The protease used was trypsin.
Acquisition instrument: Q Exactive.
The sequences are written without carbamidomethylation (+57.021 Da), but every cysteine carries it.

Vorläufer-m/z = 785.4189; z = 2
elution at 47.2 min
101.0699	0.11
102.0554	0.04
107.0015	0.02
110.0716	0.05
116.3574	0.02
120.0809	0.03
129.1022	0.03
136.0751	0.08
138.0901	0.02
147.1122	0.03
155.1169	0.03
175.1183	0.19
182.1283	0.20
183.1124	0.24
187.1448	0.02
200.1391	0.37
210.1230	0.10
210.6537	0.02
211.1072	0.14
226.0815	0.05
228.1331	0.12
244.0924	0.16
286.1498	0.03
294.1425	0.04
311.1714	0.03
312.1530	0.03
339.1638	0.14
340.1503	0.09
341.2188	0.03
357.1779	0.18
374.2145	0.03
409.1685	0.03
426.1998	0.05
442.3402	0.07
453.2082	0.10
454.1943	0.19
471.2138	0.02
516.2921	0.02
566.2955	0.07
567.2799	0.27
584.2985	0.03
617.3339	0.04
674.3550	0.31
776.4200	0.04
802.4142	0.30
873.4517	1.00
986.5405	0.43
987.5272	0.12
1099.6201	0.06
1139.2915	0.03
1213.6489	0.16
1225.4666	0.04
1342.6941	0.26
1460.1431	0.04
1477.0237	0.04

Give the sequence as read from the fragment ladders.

The neutral mass calculated from the precursor m/z 785.4189 and charge 2+ is 1568.823 Da.

With water plus a proton (19.018) as the starting point, the y ladder from the C-terminus reads:
y1 175.1183: +156.1005 = R
y3 374.2145: +199.0962 = a mass that would fit A + Q
y5 516.2921: +142.0776 = possibly A + A
y6 617.3339: +101.0418 = T
y7 674.3550: +57.0211 = G
y8 802.4142: +128.0592 = Q
y9 873.4517: +71.0375 = A
y10 986.5405: +113.0888 = L/I
y11 1099.6201: +113.0796 = L/I
y12 1213.6489: +114.0288 = N
y13 1342.6941: +129.0452 = E
Delta (MH+ - last y): 227.14 = a mass that would fit A + R, or L/I + N, or Q + V

In the b series, reading runs from the N-terminus and begins at a proton (1.007):
b2 228.1331: +227.1258 = a mass that would fit A + R, or L/I + N, or Q + V
b3 357.1779: +129.0448 = E
b4 471.2138: +114.0359 = N
b5 584.2985: +113.0847 = L/I

Sequence with mass gaps: [227.1258 Da]ENLLAQGT[142.0776 Da][199.0962 Da]R. Leu and Ile weigh the same, so both are written L.

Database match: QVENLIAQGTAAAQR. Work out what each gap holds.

227.1258 Da is QV, whose residues add up to 227.127.
142.0776 Da is AA, whose residues add up to 142.074.
199.0962 Da is AQ, whose residues add up to 199.096.
Peptide mass: 1568.827 Da (calculated).

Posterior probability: 0.99
Peak annotations:
ion	m/z
y(1)	175.1183
y(3)	374.2145
y(5)	516.2921
y(6)	617.3339
y(7)	674.3550
y(8)	802.4142
y(9)	873.4517
y(10)	986.5405
y(11)	1099.6201
y(12)	1213.6489
y(13)	1342.6941
b(2)	228.1331
b(3)	357.1779
b(4)	471.2138
b(5)	584.2985
y(2)-NH3	286.1498
b(2)-H2O	210.1230
b(2)-NH3	211.1072
b(3)-H2O	339.1638
b(3)-NH3	340.1503
b(4)-H2O	453.2082
b(4)-NH3	454.1943
b(5)-H2O	566.2955
b(5)-NH3	567.2799
a(1)	101.0699
a(2)	200.1391
prec-H2O++	776.4200
EN-H2O internal	226.0815
EN internal	244.0924
NLI internal	341.2188
Imm-E	102.0554